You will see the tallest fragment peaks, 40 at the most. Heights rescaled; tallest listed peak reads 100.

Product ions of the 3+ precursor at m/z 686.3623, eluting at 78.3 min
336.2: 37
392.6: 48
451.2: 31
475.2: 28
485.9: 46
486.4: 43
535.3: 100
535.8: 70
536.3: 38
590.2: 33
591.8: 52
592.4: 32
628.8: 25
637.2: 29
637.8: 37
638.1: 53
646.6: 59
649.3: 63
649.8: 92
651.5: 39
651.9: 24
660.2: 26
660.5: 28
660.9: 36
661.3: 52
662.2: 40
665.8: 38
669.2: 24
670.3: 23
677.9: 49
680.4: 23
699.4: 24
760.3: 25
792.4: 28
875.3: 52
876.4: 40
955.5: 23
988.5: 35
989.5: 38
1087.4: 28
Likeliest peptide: [TMTpro]-THQLWVLDVADGGGER
Chance of being right: 0.99
Error: -0.6 ppm | Bonds covered: 9 of 15 | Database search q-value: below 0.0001 | From protein: Putative peptidase (KY5_5229c, A0A291QFF3) | Protein positions: 60-75 | Species: Streptomyces formicae | Observed mass: 2056.065 Da | Order not fixed by the main ion series: T1-Q3, G12-R16
Matched peaks: 336.2 = b3++ | 392.6 = b4++ | 475.2 = y5 | 485.9 = b5++ or y10-H2O++ | 535.3 = b6++ or y11-H2O++ | 590.2 = y6 | 591.8 = b7++ | 637.8 = y12++ | 649.8 = b8++ | 661.3 = y7 | 680.4 = parent-H2O+++ | 699.4 = b9++ | 760.3 = y8 | 792.4 = b11++ | 875.3 = y9 | 988.5 = y10 | 1087.4 = y11

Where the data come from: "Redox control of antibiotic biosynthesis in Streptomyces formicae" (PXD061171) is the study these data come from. Species sampled: Streptomyces formicae. Conditions of this sample: material: whole-cell biomass; medium: SFM agar; time: 5 days growth. Proteins were proteolysed with trypsin. For these measurements the instrument was Orbitrap Eclipse and fragmentation was done by CID. Fragment m/z values are accurate only to about 0.5.